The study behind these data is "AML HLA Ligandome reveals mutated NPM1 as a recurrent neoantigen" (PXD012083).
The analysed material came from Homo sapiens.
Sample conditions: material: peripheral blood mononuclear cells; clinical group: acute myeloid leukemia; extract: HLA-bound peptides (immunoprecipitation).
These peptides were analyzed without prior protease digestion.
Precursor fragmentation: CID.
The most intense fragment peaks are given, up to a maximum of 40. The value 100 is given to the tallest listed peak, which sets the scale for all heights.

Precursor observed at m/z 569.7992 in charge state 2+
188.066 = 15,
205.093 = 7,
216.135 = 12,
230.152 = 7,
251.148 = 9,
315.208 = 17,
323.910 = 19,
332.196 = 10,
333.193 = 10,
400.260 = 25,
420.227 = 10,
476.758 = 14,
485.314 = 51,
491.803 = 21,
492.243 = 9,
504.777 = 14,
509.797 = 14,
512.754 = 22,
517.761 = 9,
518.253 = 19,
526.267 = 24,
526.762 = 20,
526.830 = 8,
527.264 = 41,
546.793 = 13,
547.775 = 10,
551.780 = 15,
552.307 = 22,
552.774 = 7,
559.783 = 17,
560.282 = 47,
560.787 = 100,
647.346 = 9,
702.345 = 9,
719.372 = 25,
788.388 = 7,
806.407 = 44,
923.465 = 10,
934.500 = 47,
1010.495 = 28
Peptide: KSFENISKW
Estimated confidence: confident, 99%
Alternative assignments: none close
Mass error: +1.7 ppm
Share of listed intensity explained: 39%
Taxon: Homo sapiens
Neutral mass: 1137.584 Da
Order taken from the database: F3-E4, N5-I6
Matched peaks:
216.135: b2
333.193: y2
420.227: y3
492.243: b4
560.787: precursor-H2O^2+
647.346: y5
702.345: b6-NH3
719.372: b6
788.388: b7-H2O
806.407: b7
923.465: y7
934.500: b8
1010.495: y8